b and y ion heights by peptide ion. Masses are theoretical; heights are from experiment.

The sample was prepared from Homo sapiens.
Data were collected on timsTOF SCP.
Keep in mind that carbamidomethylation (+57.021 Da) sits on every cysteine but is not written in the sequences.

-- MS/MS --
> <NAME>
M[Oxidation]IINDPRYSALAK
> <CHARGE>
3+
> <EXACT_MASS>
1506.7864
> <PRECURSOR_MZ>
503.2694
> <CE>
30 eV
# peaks
	453.264 999 = y8++
	374.211 654 = b3
	331.234 577 = y3
	567.799 577 = y10++
	603.281 530 = b5
	261.127 448 = b2
	624.341 443 = y11++
	905.520 360 = y8

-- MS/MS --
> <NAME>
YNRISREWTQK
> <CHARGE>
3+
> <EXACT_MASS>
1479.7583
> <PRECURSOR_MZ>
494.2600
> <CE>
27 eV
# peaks
	667.834 999 = b10++
	524.283 592 = y8++
	553.281 574 = b8++
	460.241 506 = b7++
	376.219 434 = y3
	562.298 434 = y4
	603.804 411 = b9++
	691.341 389 = y5
	547.299 249 = b4

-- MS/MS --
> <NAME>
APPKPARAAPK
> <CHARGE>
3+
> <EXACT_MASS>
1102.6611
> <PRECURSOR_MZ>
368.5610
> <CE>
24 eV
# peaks
	710.431 999 = y7
	419.767 638 = y8++
	430.759 505 = b9++
	395.240 378 = b8++
	355.719 341 = y7++
	468.293 305 = y9++
	516.819 226 = y10++
	542.341 209 = y5
	838.526 186 = y8
	613.378 181 = y6
	718.436 172 = b7
	935.578 90 = y9

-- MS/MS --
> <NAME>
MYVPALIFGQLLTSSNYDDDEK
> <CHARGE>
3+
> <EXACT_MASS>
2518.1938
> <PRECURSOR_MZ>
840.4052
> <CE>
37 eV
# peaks
	295.111 999 = b2
	493.191 919 = y8++
	784.300 724 = y6
	1063.518 622 = y19++
	643.773 608 = y11++
	536.707 579 = y9++
	675.353 558 = b6
	394.180 550 = b3
	1173.454 514 = y10
	621.236 507 = y5
	985.375 485 = y8
	1072.406 413 = y9
	898.342 376 = y7
	1233.670 376 = b11

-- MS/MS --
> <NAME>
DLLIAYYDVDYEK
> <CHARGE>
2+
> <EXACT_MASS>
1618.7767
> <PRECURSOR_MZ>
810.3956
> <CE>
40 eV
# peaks
	526.324 999 = b5
	342.202 944 = b3
	439.219 636 = y3
	455.286 593 = b4
	1094.468 406 = y8
	768.341 375 = y6
	931.404 363 = y7
	1165.505 357 = y9
	689.387 291 = b6
	554.246 266 = y4

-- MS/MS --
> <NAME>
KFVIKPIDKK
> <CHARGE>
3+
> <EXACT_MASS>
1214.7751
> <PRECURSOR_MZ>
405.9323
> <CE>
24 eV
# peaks
	421.279 999 = y7++
	535.342 929 = b9++
	300.689 875 = y5++
	275.208 859 = y2
	600.372 759 = y5
	390.235 713 = y3
	713.471 643 = b6
	470.813 589 = y8++
	503.319 581 = y4
	544.347 511 = y9++
	488.323 480 = b4
	728.466 449 = y6
	941.582 225 = b8
	841.551 194 = y7

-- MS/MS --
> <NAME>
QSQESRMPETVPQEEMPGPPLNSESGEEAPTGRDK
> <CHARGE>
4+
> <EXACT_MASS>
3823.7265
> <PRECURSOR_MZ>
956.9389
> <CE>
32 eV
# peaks
	716.332 999 = b6
	638.294 931 = y12++
	587.761 849 = b10++
	969.464 826 = y19++
	1034.984 826 = y20++
	637.296 804 = b11++
	878.894 789 = b15++
	560.231 759 = b5
	1276.582 661 = y24++
	944.425 571 = b8
	847.373 556 = b7
	992.941 473 = b17++
	1275.584 390 = y12
	944.414 338 = b16++
	1118.504 315 = b20++
	814.373 270 = b14++
	1099.505 68 = y21++
	1555.208 68 = y29++

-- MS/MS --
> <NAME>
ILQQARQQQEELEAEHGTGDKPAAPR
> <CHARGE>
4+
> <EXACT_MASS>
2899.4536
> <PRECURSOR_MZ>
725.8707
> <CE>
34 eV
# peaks
	485.259 999 = y10++
	618.310 883 = y12++
	553.789 872 = y11++
	718.350 779 = y14++
	320.200 774 = y6++
	774.892 751 = y15++
	547.807 716 = b9++
	733.392 716 = b12++
	483.778 670 = b8++
	839.413 641 = y16++
	343.209 566 = y3
	511.299 566 = y5
	1106.570 566 = y11
	653.829 560 = y13++
	414.246 537 = y4
	797.913 537 = b13++
	903.935 531 = y17++
	710.431 519 = b6
	554.330 491 = b5
	1235.613 445 = y12
	355.234 370 = b3
	912.490 352 = y9
	967.964 341 = y18++
	838.489 271 = b7
	969.511 260 = y10
	639.394 243 = y6
	483.293 225 = b4
	612.328 225 = b10++
	676.849 185 = b11++

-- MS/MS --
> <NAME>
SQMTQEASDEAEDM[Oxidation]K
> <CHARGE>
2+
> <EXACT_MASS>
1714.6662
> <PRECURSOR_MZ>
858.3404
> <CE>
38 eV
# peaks
	863.356 999 = b8
	448.186 747 = b4
	576.245 747 = b5
	347.138 582 = b3
	538.218 582 = y4
	609.255 530 = y5
	738.297 278 = y6